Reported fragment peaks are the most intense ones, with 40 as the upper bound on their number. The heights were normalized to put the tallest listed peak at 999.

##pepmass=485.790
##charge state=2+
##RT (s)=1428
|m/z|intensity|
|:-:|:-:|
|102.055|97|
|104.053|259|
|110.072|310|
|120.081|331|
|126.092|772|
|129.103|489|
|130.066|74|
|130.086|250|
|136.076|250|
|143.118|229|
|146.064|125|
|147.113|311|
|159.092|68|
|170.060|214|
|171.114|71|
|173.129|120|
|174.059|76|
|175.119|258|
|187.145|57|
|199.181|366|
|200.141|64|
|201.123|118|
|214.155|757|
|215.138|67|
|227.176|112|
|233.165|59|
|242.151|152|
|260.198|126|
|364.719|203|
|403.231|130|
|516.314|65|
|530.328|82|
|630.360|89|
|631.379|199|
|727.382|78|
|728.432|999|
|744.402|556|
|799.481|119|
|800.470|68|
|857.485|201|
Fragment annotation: 175.119 (y1 +R); 403.231 (y3 +VE); 516.314 (y4 +I); 630.360 (y5 +N); 744.402 (y6 +N); 857.485 (y7 +L); 227.176 (b2 +IL); 727.382 (y6-NH3); 199.181 (a2); 102.055 (imm. E)
Possible identities:
- ILNNIVER (0.99)
Formula: C42H75N13O13
Calculated monoisotopic mass: 969.5607 Da
Explained intensity: 22%
Bond coverage: 6 of 7
Measured neutral mass: 969.565 Da

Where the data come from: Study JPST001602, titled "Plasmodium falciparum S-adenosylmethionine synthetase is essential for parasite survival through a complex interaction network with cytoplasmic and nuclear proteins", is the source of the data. Recorded for this sample: organism: Plasmodium falciparum; strain: NF54; extract: streptavidin pull-down of biotinylated proteins; method: nanoLC-MS/MS Orbitrap Exploris 480 DDA positive mode. The peptides come from proteins digested with trypsin. Fragmentation technique: HCD.